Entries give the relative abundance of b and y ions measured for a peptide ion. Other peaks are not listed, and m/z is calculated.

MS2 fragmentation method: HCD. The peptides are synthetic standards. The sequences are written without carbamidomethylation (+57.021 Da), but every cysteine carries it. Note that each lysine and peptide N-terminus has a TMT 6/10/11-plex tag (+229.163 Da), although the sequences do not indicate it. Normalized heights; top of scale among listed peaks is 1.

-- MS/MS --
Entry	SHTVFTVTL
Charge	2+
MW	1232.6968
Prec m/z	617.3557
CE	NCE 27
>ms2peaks
(451.750, 1.000) (b6++) / (551.808, 0.550) (b8++) / (233.150, 0.525) (y2) / (401.226, 0.375) (b5++) / (501.285, 0.325) (b7++) / (654.377, 0.325) (b4) /
(327.692, 0.225) (b4++) / (801.446, 0.225) (b5) / (1001.562, 0.225) (b7) / (902.493, 0.175) (b6) / (555.309, 0.075) (b3) / (332.218, 0.050) (y3) /
(454.261, 0.050) (b2) / (580.334, 0.050) (y5) / (132.102, 0.025) (y1)

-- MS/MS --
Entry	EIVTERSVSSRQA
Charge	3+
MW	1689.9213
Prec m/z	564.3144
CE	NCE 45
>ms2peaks
(472.297, 1.000) (b2) / (359.213, 0.830) (b1) / (571.365, 0.720) (b3) / (734.379, 0.460) (y7) / (548.279, 0.440) (y5) / (659.364, 0.230) (b10++) /
(672.413, 0.230) (b4) / (647.347, 0.210) (y6) / (801.456, 0.190) (b5) / (479.282, 0.180) (b6++) / (445.744, 0.170) (y8++) / (666.865, 0.130) (y12++) /
(461.247, 0.120) (y4) / (522.798, 0.120) (b7++) / (615.848, 0.120) (b9++) / (218.114, 0.070) (y2) / (374.215, 0.070) (y3) / (737.415, 0.060) (b11++) /
(610.323, 0.040) (y11++)

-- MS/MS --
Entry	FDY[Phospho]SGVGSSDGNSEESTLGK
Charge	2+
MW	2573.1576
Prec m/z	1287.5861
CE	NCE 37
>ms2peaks
(492.266, 1.000) (b2) / (433.297, 0.850) (y2) / (376.276, 0.410) (y1) / (546.381, 0.370) (y3) / (734.461, 0.340) (y5) / (1250.643, 0.320) (y10) /
(879.349, 0.310) (b5) / (647.429, 0.250) (y4) / (377.239, 0.240) (b1) / (978.417, 0.230) (b6) / (1324.530, 0.210) (b10) / (863.504, 0.190) (y6) /
(735.295, 0.180) (b3) / (822.327, 0.150) (b4) / (1035.439, 0.140) (b7) / (1079.578, 0.120) (y8) / (1596.755, 0.100) (y14) / (1452.702, 0.070) (y12) /
(1365.670, 0.050) (y11) / (1495.594, 0.040) (b12) / (1539.734, 0.040) (y13) / (1209.503, 0.030) (b9)

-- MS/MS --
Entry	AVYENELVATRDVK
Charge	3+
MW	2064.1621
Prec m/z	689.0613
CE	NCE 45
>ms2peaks
(301.207, 1.000) (b1) / (400.276, 0.750) (b2) / (935.467, 0.730) (b6) / (692.382, 0.630) (b4) / (376.276, 0.580) (y1) / (475.344, 0.550) (y2) /
(806.425, 0.550) (b5) / (563.339, 0.500) (b3) / (590.371, 0.280) (y3) / (1048.551, 0.200) (b7) / (1017.625, 0.090) (y7) / (1130.709, 0.090) (y8) /
(565.858, 0.080) (y8++) / (795.920, 0.080) (b12++) / (918.557, 0.080) (y6) / (833.454, 0.060) (y12++) / (1147.620, 0.060) (b8) / (1218.657, 0.060) (b9) /
(1373.795, 0.050) (y10) / (1502.838, 0.050) (y11) / (687.401, 0.040) (y10++) / (751.922, 0.040) (y11++) / (882.988, 0.040) (y13++) / (738.406, 0.030) (b11++) /
(1259.752, 0.030) (y9) / (459.782, 0.020) (y6++) / (509.316, 0.020) (y7++)

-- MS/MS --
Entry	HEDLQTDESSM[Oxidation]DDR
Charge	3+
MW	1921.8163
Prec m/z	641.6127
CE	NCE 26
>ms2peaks
(426.724, 1.000) (b5++) / (1071.390, 0.640) (y9) / (726.272, 0.580) (y6) / (724.383, 0.560) (b4) / (534.762, 0.510) (b7++) / (970.342, 0.450) (y8) /
(611.299, 0.410) (b3) / (855.315, 0.350) (y7) / (852.441, 0.340) (b5) / (306.153, 0.320) (b3++) / (639.240, 0.290) (y5) / (362.695, 0.280) (b4++) /
(599.283, 0.270) (b8++) / (477.248, 0.240) (b6++) / (290.146, 0.130) (y2) / (536.198, 0.130) (y9++) / (552.208, 0.100) (y4) / (642.799, 0.090) (b9++) /
(405.173, 0.070) (y3) / (175.119, 0.060) (y1) / (367.229, 0.060) (b1) / (1068.516, 0.060) (b7) / (363.640, 0.050) (y6++) / (496.272, 0.050) (b2) /
(953.489, 0.050) (b6) / (1199.448, 0.050) (y10) / (485.675, 0.040) (y8++) / (1197.558, 0.030) (b8) / (320.124, 0.020) (y5++) / (428.161, 0.020) (y7++) /
(817.346, 0.020) (b12++) / (874.860, 0.020) (b13++)

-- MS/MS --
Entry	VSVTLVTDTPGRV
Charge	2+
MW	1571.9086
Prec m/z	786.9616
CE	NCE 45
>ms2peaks
(529.309, 1.000) (y5) / (416.271, 0.970) (b2) / (616.387, 0.920) (b4) / (329.239, 0.770) (b1) / (729.471, 0.580) (b5) / (515.339, 0.480) (b3) /
(428.262, 0.470) (y4) / (1044.614, 0.170) (b8) / (828.539, 0.160) (b6) / (745.384, 0.110) (y7) / (1058.584, 0.070) (y10) / (1244.684, 0.070) (y12) /
(331.209, 0.060) (y3) / (844.452, 0.060) (y8) / (957.536, 0.050) (y9) / (274.187, 0.040) (y2)

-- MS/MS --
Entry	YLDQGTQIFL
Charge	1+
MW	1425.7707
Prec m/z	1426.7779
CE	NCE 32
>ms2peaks
(621.345, 1.000) (b3) / (1035.531, 0.710) (b7) / (1148.615, 0.380) (b8) / (393.234, 0.350) (b1) / (749.403, 0.330) (b4) / (907.472, 0.320) (b6) /
(506.318, 0.250) (b2) / (806.425, 0.250) (b5) / (1295.683, 0.190) (b9) / (279.170, 0.020) (y2)

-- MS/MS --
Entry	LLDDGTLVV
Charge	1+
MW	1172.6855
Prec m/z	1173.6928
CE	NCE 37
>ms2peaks
(686.392, 1.000) (b4) / (343.254, 0.770) (b1) / (571.365, 0.630) (b3) / (844.461, 0.560) (b6) / (456.338, 0.300) (b2) / (743.414, 0.280) (b5) /
(957.545, 0.220) (b7) / (1056.614, 0.100) (b8)

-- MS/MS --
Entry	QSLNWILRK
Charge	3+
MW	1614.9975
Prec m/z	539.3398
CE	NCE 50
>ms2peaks
(672.388, 1.000) (b4) / (445.261, 0.667) (b2) / (376.276, 0.583) (y1) / (358.229, 0.562) (b1) / (558.345, 0.396) (b3) / (858.467, 0.146) (b5) /
(532.377, 0.042) (y2) / (1058.667, 0.042) (y6) / (1084.635, 0.042) (b7) / (472.816, 0.021) (y5++) / (944.624, 0.021) (y5) / (971.551, 0.021) (b6) /
(1258.783, 0.021) (y8)

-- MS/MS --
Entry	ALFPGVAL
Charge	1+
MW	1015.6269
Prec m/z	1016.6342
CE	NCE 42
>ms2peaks
(301.207, 1.000) (b1) / (414.291, 0.550) (b2) / (561.360, 0.120) (b3) / (715.434, 0.030) (b5) / (203.139, 0.020) (y2) / (456.282, 0.010) (y5)

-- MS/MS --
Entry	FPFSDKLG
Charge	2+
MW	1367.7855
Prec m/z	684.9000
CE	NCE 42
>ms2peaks
(377.239, 1.000) (b1) / (546.381, 0.720) (y3) / (992.561, 0.680) (y7) / (748.440, 0.260) (y5) / (823.419, 0.250) (b5) / (895.509, 0.130) (y6) /
(661.408, 0.110) (y4) / (474.291, 0.080) (b2) / (621.360, 0.080) (b3) / (590.842, 0.070) (b6++) / (708.392, 0.060) (b4) / (496.784, 0.030) (y7++)

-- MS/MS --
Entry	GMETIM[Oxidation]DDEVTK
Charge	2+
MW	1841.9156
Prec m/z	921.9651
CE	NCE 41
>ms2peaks
(547.275, 1.000) (b3) / (648.322, 0.960) (b4) / (376.276, 0.900) (y1) / (477.323, 0.620) (y2) / (418.232, 0.540) (b2) / (287.192, 0.530) (b1) /
(761.406, 0.360) (b5) / (705.434, 0.330) (y4) / (576.392, 0.250) (y3) / (820.461, 0.220) (y5) / (935.488, 0.110) (y6) / (1138.496, 0.010) (b8)

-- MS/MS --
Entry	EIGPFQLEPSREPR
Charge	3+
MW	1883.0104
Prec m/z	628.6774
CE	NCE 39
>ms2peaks
(272.172, 1.000) (y2) / (529.318, 0.350) (b3) / (175.119, 0.230) (y1) / (371.204, 0.180) (y6++) / (359.213, 0.170) (b1) / (806.930, 0.140) (b12++) /
(742.409, 0.120) (b11++) / (472.297, 0.100) (b2) / (773.440, 0.100) (b5) / (901.498, 0.080) (b6) / (741.400, 0.060) (y6) / (763.410, 0.050) (y13++) /
(706.868, 0.040) (y12++) / (1143.625, 0.030) (b8) / (401.214, 0.020) (y3) / (626.371, 0.020) (b4) / (678.357, 0.020) (y11++) / (855.457, 0.020) (b13++) /
(1014.582, 0.020) (b7) / (435.725, 0.010) (y7++) / (492.267, 0.010) (y8++) / (870.443, 0.010) (y7)